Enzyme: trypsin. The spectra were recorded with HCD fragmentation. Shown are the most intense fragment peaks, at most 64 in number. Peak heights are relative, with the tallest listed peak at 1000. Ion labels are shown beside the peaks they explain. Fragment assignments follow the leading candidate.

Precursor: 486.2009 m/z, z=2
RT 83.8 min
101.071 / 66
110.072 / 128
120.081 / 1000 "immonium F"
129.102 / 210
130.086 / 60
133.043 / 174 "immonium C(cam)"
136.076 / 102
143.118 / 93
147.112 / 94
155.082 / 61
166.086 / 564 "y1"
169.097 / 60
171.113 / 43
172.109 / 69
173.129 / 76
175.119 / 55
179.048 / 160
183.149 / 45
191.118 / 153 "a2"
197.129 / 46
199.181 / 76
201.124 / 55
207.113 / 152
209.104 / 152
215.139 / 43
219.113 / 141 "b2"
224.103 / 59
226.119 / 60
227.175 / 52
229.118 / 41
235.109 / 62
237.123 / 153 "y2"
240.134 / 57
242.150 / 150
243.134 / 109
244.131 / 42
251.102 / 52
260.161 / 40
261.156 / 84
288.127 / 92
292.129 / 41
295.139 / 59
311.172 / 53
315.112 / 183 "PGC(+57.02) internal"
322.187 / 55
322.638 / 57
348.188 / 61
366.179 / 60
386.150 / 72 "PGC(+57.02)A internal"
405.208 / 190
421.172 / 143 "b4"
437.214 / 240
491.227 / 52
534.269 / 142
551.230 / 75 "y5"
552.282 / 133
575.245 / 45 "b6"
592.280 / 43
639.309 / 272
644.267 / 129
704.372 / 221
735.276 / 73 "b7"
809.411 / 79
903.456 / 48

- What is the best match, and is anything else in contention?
  FASDPGC(+57.02)AF
Posterior probability: 98%